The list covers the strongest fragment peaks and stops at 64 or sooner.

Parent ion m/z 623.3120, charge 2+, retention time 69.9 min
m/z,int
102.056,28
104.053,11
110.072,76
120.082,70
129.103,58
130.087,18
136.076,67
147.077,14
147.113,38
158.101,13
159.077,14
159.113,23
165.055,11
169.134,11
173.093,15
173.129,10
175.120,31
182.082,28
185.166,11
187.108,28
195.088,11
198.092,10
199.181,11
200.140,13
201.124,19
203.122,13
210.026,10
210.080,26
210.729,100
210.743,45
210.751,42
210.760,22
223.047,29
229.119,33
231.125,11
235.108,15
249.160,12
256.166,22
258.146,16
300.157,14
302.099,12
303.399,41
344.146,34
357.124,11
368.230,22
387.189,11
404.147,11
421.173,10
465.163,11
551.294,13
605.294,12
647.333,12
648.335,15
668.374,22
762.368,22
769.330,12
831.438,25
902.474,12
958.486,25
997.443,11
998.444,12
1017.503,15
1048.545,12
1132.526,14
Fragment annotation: 368.230 (y3), 668.374 (y6), 831.438 (y7), 902.474 (y8), 1017.503 (y9), 1132.526 (y10), 229.119 (b2), 344.146 (b3), 997.443 (b9-H2O), 201.124 (a2), 302.099 (DDA internal), 465.163 (DDAY internal), 110.072 (immonium H), 136.076 (immonium Y), 998.444 (b9-H2O+i)
Potential peptides:
1) IDDAYGDKHLV: firm
Mods: none
Chemical formula: C55H84N14O19
Theoretical neutral mass: 1244.6037 Da
Precursor error: +4.6 ppm
Bonds covered: 6 of 10
Organism: Drosophila melanogaster
Order not fixed by the main ion series: G6-K8, H9-V11

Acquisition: Sample source (organism): Drosophila melanogaster. The enzyme used for digestion was trypsin. Fragmentation was done with HCD.